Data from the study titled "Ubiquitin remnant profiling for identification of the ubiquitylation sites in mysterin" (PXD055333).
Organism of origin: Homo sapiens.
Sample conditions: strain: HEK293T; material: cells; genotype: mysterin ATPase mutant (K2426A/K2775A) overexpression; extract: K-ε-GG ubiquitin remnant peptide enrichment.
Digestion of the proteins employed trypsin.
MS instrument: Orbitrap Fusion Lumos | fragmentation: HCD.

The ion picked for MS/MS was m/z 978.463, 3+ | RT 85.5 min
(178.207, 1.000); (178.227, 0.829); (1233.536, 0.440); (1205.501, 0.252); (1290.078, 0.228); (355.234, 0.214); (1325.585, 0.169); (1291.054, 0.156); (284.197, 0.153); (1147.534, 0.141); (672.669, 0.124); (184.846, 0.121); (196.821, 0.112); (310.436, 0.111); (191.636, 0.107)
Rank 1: GLLALGDYMNVQC[+57.0215]HAC[+57.0215]IGGTNVGEDIR
Probability: 0.60
Interpreted peaks:
(178.207, 1.000) = none; (178.227, 0.829) = none; (1233.536, 0.440) = y22^2+; (1205.501, 0.252) = none; (1290.078, 0.228) = y23^2+; (355.234, 0.214) = b4; (1325.585, 0.169) = y24^2+; (1291.054, 0.156) = none; (284.197, 0.153) = b3; (1147.534, 0.141) = none; (672.669, 0.124) = none; (184.846, 0.121) = none; (196.821, 0.112) = none; (310.436, 0.111) = none; (191.636, 0.107) = none